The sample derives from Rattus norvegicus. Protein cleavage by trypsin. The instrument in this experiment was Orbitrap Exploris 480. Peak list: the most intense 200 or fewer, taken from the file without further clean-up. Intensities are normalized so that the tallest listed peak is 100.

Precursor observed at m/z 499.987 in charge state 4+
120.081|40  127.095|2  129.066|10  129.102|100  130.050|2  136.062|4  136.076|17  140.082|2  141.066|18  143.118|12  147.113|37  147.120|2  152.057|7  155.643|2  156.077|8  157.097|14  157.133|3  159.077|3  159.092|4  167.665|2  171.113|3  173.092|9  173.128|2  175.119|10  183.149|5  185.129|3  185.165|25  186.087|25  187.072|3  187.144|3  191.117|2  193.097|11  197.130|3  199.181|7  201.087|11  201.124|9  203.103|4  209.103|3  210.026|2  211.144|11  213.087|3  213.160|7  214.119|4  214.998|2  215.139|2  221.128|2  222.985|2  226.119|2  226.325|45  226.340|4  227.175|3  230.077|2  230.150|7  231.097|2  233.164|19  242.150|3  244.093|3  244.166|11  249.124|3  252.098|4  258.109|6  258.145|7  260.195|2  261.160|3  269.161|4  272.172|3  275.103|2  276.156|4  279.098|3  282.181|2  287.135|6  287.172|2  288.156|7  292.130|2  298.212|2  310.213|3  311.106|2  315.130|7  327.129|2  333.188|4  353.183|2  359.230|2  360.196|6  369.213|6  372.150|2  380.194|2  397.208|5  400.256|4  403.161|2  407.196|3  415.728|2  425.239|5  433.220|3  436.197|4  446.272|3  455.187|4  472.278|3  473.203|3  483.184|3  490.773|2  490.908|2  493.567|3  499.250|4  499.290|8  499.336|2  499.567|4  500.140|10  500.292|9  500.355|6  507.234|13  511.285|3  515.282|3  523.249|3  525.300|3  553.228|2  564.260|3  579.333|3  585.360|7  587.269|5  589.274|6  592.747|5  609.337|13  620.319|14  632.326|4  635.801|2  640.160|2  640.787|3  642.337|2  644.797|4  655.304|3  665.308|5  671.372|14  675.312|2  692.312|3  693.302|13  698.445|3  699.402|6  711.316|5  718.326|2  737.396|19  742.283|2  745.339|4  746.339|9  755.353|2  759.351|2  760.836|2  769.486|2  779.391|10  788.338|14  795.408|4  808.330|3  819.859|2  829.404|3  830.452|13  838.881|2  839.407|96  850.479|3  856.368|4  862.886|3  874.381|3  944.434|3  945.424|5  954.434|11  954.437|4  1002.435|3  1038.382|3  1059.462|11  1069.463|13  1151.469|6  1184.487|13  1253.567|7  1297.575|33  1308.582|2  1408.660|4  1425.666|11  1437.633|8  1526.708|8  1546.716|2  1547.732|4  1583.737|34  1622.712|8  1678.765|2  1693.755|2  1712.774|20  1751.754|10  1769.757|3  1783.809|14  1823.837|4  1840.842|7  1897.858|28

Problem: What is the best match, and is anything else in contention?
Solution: VGGAEGTKLDDDFREMEK
Confidence: high

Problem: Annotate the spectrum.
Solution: a2 (129.10) | y6 (839.41) | Imm-F (120.08) | y1 (147.11) | y13 (1583.74) | y10 (1297.58) | y17 (1897.86) | int(GGA) (186.09) | y14 (1712.77) | int(GT-H2O) (141.07) | b2 (157.10) | y15 (1783.81) | y8 (1069.46) | y9 (1184.49) | y7 (954.43) | y11 (1425.67) | int(AE) (201.09) | int(GA) (129.07) | int(AE-CO) (173.09) | y12 (1526.71) | y2-H2O (258.15) | int(GGAE) (315.13) | int(TK) (230.15) | y16 (1840.84) | int(GAE) (258.11) | y9++ (592.75) | int(GTKL) (400.26) | y2 (276.16) | b3 (214.12) | int(GTK-H2O) (269.16) | y3 (407.20) | int(FREM) (564.26) | int(GT) (159.08) | int(FRE) (433.22) | int(EG) (187.07) | y12-NH3++ (755.35) | int(GTK) (287.17) | y5-NH3 (675.31)

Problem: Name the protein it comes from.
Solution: Endophilin-A2 (Sh3gl1, O35964), residues 21 to 38.